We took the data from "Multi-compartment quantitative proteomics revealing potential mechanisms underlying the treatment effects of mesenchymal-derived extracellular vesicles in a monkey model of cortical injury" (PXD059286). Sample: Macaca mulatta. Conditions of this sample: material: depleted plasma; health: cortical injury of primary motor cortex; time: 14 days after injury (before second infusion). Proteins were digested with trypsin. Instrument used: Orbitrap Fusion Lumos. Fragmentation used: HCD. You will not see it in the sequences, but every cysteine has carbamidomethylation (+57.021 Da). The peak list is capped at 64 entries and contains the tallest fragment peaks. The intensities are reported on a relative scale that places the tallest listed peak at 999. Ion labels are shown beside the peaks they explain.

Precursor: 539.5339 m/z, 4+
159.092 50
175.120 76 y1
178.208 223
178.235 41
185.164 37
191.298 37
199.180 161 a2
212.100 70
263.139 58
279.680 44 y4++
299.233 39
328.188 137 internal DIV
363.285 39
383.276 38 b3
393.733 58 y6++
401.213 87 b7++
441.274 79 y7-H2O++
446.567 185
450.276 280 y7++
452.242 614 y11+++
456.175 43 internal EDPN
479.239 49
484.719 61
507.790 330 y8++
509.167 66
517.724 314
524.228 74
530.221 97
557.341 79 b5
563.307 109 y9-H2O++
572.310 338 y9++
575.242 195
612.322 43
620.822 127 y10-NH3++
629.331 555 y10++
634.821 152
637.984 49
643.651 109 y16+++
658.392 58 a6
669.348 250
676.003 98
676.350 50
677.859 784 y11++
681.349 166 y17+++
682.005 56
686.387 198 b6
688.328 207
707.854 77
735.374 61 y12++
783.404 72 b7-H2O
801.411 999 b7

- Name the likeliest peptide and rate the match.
  IIRSSEDPNEDIVERNIR
Probability: 99%

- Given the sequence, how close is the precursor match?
  The error is +1.7 ppm relative to the theoretical m/z of 539.5330.